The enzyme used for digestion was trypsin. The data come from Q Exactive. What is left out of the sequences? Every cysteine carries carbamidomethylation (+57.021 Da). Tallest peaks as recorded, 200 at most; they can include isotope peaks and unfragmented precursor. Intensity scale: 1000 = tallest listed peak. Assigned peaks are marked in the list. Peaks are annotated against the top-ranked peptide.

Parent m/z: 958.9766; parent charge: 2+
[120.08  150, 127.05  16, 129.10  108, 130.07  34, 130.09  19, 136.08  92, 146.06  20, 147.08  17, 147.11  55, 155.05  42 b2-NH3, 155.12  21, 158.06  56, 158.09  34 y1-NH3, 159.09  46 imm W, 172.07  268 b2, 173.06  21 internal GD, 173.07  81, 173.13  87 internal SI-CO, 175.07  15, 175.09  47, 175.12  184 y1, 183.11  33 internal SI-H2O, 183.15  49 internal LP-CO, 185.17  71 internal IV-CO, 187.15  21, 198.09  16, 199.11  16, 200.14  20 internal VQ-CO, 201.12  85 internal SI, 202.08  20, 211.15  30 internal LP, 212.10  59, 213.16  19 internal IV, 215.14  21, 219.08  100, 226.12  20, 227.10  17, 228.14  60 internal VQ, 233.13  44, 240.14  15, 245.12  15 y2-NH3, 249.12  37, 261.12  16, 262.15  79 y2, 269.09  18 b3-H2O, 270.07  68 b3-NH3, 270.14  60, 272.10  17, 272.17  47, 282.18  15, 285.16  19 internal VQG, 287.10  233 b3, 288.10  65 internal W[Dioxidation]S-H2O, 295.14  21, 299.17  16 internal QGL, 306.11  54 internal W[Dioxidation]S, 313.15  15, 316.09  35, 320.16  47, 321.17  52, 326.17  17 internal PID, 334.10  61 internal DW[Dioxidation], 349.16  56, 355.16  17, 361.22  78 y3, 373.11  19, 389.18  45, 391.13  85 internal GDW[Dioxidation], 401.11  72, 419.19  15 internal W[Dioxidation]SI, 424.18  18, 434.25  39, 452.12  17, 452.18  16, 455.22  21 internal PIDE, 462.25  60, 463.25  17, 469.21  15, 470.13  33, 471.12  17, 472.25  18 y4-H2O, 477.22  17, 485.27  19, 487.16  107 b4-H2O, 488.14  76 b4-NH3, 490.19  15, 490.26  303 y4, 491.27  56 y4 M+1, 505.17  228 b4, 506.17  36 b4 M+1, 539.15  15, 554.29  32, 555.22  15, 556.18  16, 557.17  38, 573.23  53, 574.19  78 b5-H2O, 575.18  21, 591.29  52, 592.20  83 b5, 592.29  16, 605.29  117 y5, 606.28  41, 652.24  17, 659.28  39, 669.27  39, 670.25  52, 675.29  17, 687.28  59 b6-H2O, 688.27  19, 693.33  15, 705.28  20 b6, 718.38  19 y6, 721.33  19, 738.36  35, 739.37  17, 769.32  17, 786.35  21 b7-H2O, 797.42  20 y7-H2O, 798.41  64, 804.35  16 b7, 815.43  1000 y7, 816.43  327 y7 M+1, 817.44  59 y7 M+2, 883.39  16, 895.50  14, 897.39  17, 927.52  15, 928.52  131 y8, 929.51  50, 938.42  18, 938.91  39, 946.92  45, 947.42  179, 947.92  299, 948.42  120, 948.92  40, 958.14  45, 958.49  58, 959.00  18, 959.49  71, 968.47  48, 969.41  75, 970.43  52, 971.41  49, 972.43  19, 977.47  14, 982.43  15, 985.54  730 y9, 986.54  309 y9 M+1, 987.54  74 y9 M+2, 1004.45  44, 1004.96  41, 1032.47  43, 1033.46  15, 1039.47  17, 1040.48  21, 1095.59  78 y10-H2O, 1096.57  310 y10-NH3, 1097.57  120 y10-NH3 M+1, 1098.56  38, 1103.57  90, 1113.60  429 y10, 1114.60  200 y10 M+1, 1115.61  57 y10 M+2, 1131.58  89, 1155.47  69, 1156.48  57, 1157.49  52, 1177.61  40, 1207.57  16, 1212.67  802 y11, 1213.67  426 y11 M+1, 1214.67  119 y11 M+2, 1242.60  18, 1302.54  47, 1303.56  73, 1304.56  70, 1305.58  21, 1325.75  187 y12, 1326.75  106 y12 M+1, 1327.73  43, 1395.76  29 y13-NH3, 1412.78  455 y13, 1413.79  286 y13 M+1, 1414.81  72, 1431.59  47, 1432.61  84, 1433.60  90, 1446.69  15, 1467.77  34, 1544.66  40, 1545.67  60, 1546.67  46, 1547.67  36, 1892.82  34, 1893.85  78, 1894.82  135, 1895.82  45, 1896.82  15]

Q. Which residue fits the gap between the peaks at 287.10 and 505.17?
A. Spacing 218.07 -> tryptophan (W) with dioxidation, residue mass 218.07.

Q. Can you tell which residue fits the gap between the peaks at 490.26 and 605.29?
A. Spacing 115.03 -> aspartate (D), residue mass 115.03.

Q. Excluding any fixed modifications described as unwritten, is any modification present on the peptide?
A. Yes, record dioxidation on W4.

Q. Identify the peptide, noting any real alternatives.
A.
- NGDW[Dioxidation]SIVQGLPIDEVSR (prob. 90%)

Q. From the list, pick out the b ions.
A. b2, b3, b4, b5, b6 and b7.

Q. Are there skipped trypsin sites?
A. No missed cleavages.

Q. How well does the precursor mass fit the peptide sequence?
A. The theoretical m/z is 958.9711, which gives an error of +5.8 ppm.